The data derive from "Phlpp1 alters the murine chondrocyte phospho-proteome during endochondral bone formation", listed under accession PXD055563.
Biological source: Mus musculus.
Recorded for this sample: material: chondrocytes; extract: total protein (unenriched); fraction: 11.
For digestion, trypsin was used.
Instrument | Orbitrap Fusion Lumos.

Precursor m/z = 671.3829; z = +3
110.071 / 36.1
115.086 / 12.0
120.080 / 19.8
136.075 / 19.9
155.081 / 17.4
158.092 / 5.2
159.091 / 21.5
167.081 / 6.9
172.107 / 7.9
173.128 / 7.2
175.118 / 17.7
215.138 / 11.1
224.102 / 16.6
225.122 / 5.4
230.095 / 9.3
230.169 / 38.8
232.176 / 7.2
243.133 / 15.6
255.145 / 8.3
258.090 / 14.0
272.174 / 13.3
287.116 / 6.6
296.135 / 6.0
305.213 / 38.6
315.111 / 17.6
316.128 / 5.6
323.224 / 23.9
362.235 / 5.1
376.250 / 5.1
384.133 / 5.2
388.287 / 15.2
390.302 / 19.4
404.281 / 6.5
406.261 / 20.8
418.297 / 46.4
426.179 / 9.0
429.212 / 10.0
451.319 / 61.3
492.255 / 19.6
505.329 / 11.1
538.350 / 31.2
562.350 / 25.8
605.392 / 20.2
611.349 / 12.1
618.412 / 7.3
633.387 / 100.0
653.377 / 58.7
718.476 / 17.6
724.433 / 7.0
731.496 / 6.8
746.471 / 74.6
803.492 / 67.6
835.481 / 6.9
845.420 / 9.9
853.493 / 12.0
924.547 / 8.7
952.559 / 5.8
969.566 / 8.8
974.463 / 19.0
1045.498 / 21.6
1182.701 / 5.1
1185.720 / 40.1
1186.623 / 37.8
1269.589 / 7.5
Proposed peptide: (tmtpro)-ISGAIGPC(cam)VSLN(deam)SK(tmtpro)
Assignment confidence: 0.99
PTMs: a TMTpro tag on the N-terminus, carbamidomethylation on C8, deamidation on N12 and a TMTpro tag on K14; Molecular formula: C75[13C]14H152N18[15N]4O27S; Precursor mass error: -0.0 ppm; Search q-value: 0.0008; Source protein: Protein transport protein Sec23A (Sec23a, Q01405); Protein positions: 416-429; Protein's organism: Mus musculus; Neutral mass: 2011.127 Da; Stretches of unproven order: P7-C8, S10-L11
Explained peaks:
internal GP 155.081
internal PC(cam)-CO 230.095
internal PC(cam) 258.090
cleaved tag 305.213
internal GPC(cam) 315.111
a(1) 390.302
b(1) 418.297
y(1) 451.319
b(2) 505.329
y(2) 538.350
b(3) 562.350
a(4) 605.392
b(4) 633.387
y(3) 653.377
a(5) 718.476
b(5) 746.471
b(6) 803.492
y(5)-H2O 835.481
y(5) 853.493
y(6) 952.559